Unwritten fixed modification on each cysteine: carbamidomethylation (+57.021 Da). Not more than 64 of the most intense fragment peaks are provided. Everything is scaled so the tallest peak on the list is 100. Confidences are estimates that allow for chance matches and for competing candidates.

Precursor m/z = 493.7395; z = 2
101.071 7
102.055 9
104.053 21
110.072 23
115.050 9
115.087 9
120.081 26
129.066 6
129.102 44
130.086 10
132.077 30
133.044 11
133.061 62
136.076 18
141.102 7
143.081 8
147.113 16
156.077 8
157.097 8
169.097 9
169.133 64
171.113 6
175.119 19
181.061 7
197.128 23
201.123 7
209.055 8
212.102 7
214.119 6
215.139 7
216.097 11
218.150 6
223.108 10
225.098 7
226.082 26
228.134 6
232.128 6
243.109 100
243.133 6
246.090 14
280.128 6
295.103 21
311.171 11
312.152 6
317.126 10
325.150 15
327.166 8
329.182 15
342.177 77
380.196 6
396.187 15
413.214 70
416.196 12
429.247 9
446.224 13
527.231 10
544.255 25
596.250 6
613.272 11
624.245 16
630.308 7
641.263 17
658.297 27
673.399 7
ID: NQVAMNPVN - 99%
Chemical formula: C40H67N13O14S; Mass error: -0.7 ppm; Matched intensity: 59%; Bonds covered: 7 of 8; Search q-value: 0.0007; Observed mass: 985.464 Da; Specificity: one end was not made by the enzyme
What each peak is:
| m/z | ion |
|---|---|
| 101.071 | imm. Q |
| 104.053 | imm. M |
| 115.050 | y(1)-H2O |
| 133.061 | y(1) |
| 169.133 | PV-CO internal |
| 171.113 | VA internal |
| 197.128 | PV internal |
| 212.102 | NP internal |
| 214.119 | y(2)-H2O |
| 225.098 | b(2)-H2O |
| 226.082 | b(2)-NH3 |
| 228.134 | QV internal |
| 232.128 | y(2) |
| 243.109 | b(2) |
| 246.090 | MN internal |
| 311.171 | y(3)-H2O |
| 312.152 | y(3)-NH3 |
| 317.126 | AMN internal |
| 325.150 | b(3)-NH3 |
| 329.182 | y(3) |
| 342.177 | b(3) |
| 396.187 | b(4)-NH3 |
| 413.214 | b(4) |
| 416.196 | VAMN internal |
| 527.231 | b(5)-NH3 |
| 544.255 | b(5) |
| 658.297 | b(6) |

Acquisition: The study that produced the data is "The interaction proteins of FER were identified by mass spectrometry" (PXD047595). Species of origin: Arabidopsis thaliana. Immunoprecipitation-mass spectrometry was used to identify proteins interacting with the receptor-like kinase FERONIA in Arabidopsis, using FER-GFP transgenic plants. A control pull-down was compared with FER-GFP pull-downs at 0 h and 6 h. Experimental condition: genotype: FER-GFP transgenic; treatment: FER-GFP pull-down. The digesting enzyme was trypsin. Acquisition details: instrument Q Exactive Plus, fragmentation HCD.